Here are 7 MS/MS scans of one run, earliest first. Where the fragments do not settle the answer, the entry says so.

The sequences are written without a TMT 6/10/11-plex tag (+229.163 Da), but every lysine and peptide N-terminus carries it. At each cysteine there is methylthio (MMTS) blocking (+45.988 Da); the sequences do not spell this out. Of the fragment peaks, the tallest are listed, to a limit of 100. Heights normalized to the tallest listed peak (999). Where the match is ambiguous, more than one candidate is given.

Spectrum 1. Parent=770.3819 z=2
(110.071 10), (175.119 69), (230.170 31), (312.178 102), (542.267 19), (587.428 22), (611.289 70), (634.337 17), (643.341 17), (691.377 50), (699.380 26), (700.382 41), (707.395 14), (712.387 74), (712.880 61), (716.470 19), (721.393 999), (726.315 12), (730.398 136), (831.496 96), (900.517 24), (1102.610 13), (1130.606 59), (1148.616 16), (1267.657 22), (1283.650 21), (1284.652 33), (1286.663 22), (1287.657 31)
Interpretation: KEDS(ph)TEHR, probability 98%
Modifications: phosphorylation on S4; Molecular formula: C55[13C]8H105N16[15N]2O24P; Monoisotopic mass: 1538.7496 Da; Observed mass: 1538.749 Da
Ions assigned:
* 721.393 = precursor-H3PO4^2
* 312.178 = y2
* 831.496 = b3
* 611.289 = y5-H3PO4
* 175.119 = y1
* 1130.606 = b6-H3PO4
* 230.170 = whole tag
* 900.517 = b4-H3PO4
* 587.428 = b1
* 1267.657 = b7-H3PO4
* 542.267 = y4
* 716.470 = b2
* 634.337 = b7-H3PO4^2
* 726.315 = y6-H3PO4
* 110.071 = immonium H

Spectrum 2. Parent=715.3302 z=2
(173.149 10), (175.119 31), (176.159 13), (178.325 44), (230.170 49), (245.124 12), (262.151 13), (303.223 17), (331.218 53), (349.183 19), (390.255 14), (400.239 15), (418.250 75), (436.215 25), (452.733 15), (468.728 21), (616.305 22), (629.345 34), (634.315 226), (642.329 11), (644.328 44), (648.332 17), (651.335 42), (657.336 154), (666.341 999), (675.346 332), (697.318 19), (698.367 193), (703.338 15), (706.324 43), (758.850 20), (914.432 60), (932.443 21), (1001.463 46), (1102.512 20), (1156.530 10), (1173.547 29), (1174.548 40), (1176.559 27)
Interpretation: TSPNS(ph)PTSSSR, probability 99%
Modifications: phosphorylation on S5; Molecular formula: C51[13C]4H94N16[15N]O25P; Monoisotopic mass: 1428.6449 Da; Observed mass: 1428.646 Da
Ions assigned:
* 666.341 = precursor-H3PO4^2
* 634.315 = y6
* 698.367 = b5-H3PO4
* 418.250 = b2
* 914.432 = y9-H3PO4
* 331.218 = b1
* 230.170 = whole tag
* 1001.463 = y10-H3PO4
* 706.324 = precursor-H2O^2
* 629.345 = b4
* 175.119 = y1
* 436.215 = y4
* 616.305 = y6-H2O
* 349.183 = y3
* 303.223 = a1
* 400.239 = b2-H2O
* 703.338 = y7-H3PO4
* 390.255 = a2
* 262.151 = y2
* 245.124 = y2-NH3

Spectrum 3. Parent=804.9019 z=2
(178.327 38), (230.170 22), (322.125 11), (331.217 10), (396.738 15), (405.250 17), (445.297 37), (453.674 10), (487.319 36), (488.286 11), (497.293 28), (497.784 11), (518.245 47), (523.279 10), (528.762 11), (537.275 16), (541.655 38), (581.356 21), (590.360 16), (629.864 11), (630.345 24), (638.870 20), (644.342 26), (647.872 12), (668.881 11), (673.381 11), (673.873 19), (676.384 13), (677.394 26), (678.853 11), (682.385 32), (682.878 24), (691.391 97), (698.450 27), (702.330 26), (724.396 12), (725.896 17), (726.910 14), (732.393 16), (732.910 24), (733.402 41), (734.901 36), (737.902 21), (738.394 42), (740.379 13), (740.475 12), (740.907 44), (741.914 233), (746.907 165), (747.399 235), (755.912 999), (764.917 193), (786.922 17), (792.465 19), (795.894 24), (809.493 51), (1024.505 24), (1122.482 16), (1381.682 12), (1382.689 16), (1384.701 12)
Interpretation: TRPRS(ph)PSPVSSE, probability 95%
Modifications: phosphorylation on S5; Molecular formula: C61[13C]4H111N19[15N]O25P; Monoisotopic mass: 1607.7871 Da; Observed mass: 1607.789 Da
Ions assigned:
* 755.912 = precursor-H3PO4^2
* 809.493 = b5-H3PO4
* 518.245 = y5
* 487.319 = b2
* 682.385 = b11-H3PO4^2
* 497.293 = b7-H3PO4^2
* 644.342 = b9^2
* 702.330 = y7
* 795.894 = precursor-H2O^2
* 1024.505 = y10-H3PO4
* 230.170 = whole tag
* 638.870 = b10-H3PO4^2
* 1122.482 = y10
* 537.275 = b7-H2O^2
* 740.475 = b4
* 678.853 = b10-H2O^2
* 322.125 = y3
* 331.217 = b1

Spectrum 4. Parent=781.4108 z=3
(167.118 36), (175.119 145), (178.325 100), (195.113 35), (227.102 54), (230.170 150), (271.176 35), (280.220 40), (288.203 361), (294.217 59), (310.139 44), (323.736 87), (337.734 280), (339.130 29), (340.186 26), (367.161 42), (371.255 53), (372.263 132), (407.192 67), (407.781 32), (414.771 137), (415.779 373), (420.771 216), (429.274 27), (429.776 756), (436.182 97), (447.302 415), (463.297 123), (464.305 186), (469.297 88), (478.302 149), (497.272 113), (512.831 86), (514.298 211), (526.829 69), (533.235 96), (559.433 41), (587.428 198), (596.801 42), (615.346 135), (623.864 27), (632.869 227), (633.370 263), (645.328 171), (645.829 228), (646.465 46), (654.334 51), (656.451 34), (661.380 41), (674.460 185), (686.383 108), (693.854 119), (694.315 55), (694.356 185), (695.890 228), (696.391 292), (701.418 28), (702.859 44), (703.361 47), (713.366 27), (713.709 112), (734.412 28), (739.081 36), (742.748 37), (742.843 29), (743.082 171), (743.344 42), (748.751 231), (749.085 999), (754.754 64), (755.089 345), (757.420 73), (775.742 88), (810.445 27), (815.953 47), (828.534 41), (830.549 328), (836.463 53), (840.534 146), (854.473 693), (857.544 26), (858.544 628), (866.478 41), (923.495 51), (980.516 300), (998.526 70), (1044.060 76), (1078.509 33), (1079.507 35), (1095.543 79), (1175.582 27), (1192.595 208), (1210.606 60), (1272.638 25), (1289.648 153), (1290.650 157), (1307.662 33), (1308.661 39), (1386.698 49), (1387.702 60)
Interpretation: KSPSPPPDGS(ph)PAATPEIR, probability 99%
Modifications: phosphorylation on S10; Molecular formula: C94[13C]8H167N24[15N]2O34P; Monoisotopic mass: 2341.2085 Da; Observed mass: 2341.211 Da
Ions assigned:
* 429.776 = b4^2
* 854.473 = y8
* 858.544 = b4
* 288.203 = y2
* 830.549 = a4
* 980.516 = y10-H3PO4
* 696.391 = b10-H3PO4^2 13C
* 337.734 = b2^2
* 633.370 = b8^2 13C
* 748.751 = precursor-H3PO4^3
* 695.890 = b10-H3PO4^2
* 645.829 = y13-H3PO4^2 13C
* 632.869 = b8^2
* 420.771 = b4-H2O^2
* 514.298 = y4
* 1192.595 = y12-H3PO4
* 587.428 = b1
* 674.460 = b2
* 694.356 = y14-H3PO4^2 13C
* 645.328 = y13-H3PO4^2
* 1290.650 = y13-H3PO4 13C
* 1289.648 = y13-H3PO4
* 230.170 = whole tag
* 478.302 = b5^2
* 840.534 = b4-H2O
* 175.119 = y1
* 615.346 = y5
* 693.854 = y14-H3PO4^2
* 497.272 = y4-NH3
* 686.383 = y6
* 775.742 = precursor-NH3^3
* 469.297 = b5-H2O^2
* 1095.543 = y11-H3PO4
* 757.420 = y7
* 526.829 = b6^2
* 407.192 = internal-PPPD
* 1387.702 = y14-H3PO4 13C
* 294.217 = b1^2
* 694.315 = y13^2
* 227.102 = internal-PE
* 836.463 = y8-H2O
* 923.495 = y9-H3PO4
* 1386.698 = y14-H3PO4
* 646.465 = a2
* 310.139 = internal-PPD
* 367.161 = internal-PPDG
* 743.344 = y14^2 13C
* 596.801 = y12-H3PO4^2
* 661.380 = b9^2
* 559.433 = a1
* 167.118 = internal-PP-CO
* 195.113 = internal-PP
* 271.176 = y2-NH3
* 656.451 = b2-H2O
* 742.843 = y14^2
* 623.864 = b8-H2O^2
* 340.186 = internal-PEI

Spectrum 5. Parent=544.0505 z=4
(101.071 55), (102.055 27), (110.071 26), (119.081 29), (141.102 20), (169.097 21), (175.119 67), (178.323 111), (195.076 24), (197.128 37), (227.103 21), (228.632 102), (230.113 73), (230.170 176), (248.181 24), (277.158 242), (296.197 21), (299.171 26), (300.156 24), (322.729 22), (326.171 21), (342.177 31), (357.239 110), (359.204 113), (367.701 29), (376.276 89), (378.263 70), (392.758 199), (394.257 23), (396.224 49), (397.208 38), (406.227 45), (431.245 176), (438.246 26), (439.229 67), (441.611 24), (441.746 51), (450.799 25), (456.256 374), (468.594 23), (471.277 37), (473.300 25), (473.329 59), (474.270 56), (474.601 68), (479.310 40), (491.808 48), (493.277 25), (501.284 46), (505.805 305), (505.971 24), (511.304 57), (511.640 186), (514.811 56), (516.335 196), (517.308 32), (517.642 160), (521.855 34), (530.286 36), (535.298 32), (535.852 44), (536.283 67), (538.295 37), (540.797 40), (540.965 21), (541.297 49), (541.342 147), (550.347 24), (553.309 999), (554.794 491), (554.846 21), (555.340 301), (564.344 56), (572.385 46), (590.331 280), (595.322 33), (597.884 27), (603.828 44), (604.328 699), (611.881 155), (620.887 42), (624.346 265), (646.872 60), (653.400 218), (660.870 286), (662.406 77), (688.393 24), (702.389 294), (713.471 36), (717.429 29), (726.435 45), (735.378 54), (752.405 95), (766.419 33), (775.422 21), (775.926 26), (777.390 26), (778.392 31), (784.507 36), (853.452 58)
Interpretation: KGS(ph)APQ(deam)VLTQAPPPSR, probability 90%
Modifications: phosphorylation on S3 and deamidation on Q6; Molecular formula: C87[13C]8H160N23[15N]2O30P; Monoisotopic mass: 2172.1710 Da; Observed mass: 2172.173 Da
Ions assigned:
* 553.309 = y5
* 604.328 = b7^2
* 554.794 = b6^2
* 456.256 = y4
* 505.805 = b6-H3PO4^2
* 555.340 = b7-H3PO4^2
* 702.389 = b9-H2O^2
* 660.870 = b8^2
* 624.346 = y6
* 277.158 = y5^2
* 392.758 = b4-H3PO4^2
* 230.170 = whole tag
* 611.881 = b8-H3PO4^2
* 359.204 = y3
* 357.239 = b3-H3PO4^2
* 228.632 = y4^2
* 752.405 = y7
* 662.406 = b9-H3PO4^2
* 230.113 = internal-TQ
* 439.229 = y4-NH3
* 175.119 = y1
* 536.283 = y5-NH3
* 853.452 = y8
* 101.071 = immonium Q
* 735.378 = y7-NH3
* 441.746 = b4^2
* 406.227 = b3^2
* 726.435 = b10-H3PO4^2
* 397.208 = internal-APQ(deam)V
* 713.471 = b3-H3PO4
* 784.507 = b4-H3PO4
* 595.322 = b7-H2O^2
* 766.419 = b10-H2O^2
* 535.298 = y5-H2O
* 342.177 = y3-NH3
* 367.701 = y7-H2O^2
* 775.926 = b10^2 13C
* 438.246 = y4-H2O
* 322.729 = b2^2
* 227.103 = internal-PQ(deam)
* 775.422 = b10^2
* 326.171 = internal-PQ(deam)V
* 169.097 = internal-AP
* 141.102 = internal-AP-CO

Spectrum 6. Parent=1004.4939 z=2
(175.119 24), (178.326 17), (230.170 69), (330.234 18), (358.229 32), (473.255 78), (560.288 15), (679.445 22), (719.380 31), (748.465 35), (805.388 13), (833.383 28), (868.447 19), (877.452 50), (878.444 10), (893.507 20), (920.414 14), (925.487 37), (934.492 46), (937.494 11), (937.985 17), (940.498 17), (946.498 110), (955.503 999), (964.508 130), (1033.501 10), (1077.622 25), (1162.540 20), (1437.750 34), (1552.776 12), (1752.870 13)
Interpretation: QDSSGQ(deam)S(ph)LESFKR, probability 80%
Observed mass: 2006.973 Da
Ions assigned:
* 955.503 = precursor-H3PO4^2
* 473.255 = b2
* 230.170 = whole tag
* 748.465 = y4-H2O
* 1437.750 = y11-H3PO4
* 358.229 = b1
* 719.380 = y11-H3PO4^2
* 833.383 = b6
* 1077.622 = y7-H3PO4
* 175.119 = y1
* 679.445 = y3
* 868.447 = b12-H3PO4^2
* 330.234 = a1
* 560.288 = b3
* 805.388 = a6
* 1552.776 = y12-H3PO4

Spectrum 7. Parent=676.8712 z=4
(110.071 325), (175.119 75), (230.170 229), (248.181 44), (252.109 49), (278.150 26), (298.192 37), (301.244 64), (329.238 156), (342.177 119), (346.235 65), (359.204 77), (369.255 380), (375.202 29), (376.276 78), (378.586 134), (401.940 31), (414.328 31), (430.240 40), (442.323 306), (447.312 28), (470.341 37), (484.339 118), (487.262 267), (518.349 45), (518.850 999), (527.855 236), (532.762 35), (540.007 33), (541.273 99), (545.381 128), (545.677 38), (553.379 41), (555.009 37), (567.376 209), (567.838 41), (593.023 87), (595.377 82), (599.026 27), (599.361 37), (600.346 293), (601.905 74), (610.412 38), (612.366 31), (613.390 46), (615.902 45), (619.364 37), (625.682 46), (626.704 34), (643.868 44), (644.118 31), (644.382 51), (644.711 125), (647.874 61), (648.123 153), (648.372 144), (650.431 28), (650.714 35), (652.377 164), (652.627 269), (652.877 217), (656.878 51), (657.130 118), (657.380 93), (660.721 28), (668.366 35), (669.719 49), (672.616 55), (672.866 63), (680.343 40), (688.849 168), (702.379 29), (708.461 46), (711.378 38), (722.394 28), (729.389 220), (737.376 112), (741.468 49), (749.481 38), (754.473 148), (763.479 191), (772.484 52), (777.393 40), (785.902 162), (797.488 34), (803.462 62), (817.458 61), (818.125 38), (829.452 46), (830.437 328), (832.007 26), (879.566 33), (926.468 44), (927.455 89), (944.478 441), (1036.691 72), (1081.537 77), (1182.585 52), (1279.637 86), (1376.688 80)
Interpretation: VIPAKSPPPPT(ph)HNTQ(deam)LGAPSR, probability 85%; alternatively VIPAKSPPPPT(ph)HN(deam)TQLGAPSR, probability 5%
Modifications: phosphorylation on T11 and deamidation on Q15; Molecular formula: C112[13C]8H197N30[15N]2O36P; Monoisotopic mass: 2703.4515 Da; Observed mass: 2703.456 Da
Ions assigned (best match):
* 518.850 = b6-H2O^2
* 944.478 = y9
* 830.437 = y8
* 110.071 = immonium H
* 442.323 = b2
* 600.346 = y6
* 652.627 = precursor-H3PO4^4 13C
* 487.262 = y5
* 527.855 = b6^2
* 230.170 = whole tag
* 729.389 = y7
* 652.877 = precursor-H3PO4^4 13C2
* 567.376 = b7-H2O^2
* 763.479 = b11-H3PO4^2
* 652.377 = precursor-H3PO4^4
* 329.238 = b1
* 342.177 = y3-NH3
* 484.339 = b5^2
* 541.273 = y10^2
* 927.455 = y9-NH3
* 1081.537 = y10
* 359.204 = y3
* 175.119 = y1
* 1036.691 = b6-H2O
* 301.244 = a1
* 672.866 = precursor-NH3^4 13C
* 803.462 = b11-H2O^2
* 672.616 = precursor-NH3^4
* 252.109 = internal-HN
* 613.390 = internal-PAKS
* 625.682 = b13^3
* 615.902 = b8-H2O^2
* 926.468 = y9-H2O
* 430.240 = y4
* 610.412 = b4
* 711.378 = y7-H2O
* 532.762 = y10-NH3^2
* 414.328 = a2
* 702.379 = b15^3
* 832.007 = b12-H3PO4^2

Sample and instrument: Origin (species): Mus musculus. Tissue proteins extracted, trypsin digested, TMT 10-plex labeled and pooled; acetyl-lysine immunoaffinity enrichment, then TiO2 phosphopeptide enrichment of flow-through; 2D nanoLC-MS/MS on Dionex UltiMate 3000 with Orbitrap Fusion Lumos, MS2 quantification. Sample details: strain: C57BL/6J; material: quadriceps muscle; extract: TiO2 phosphopeptide enrichment (acetyl-lysine flow-through); sex: male; mixed groups: young, aged, aged + Corylin, pooled reference. The protease here was trypsin. Run on Orbitrap Fusion Lumos.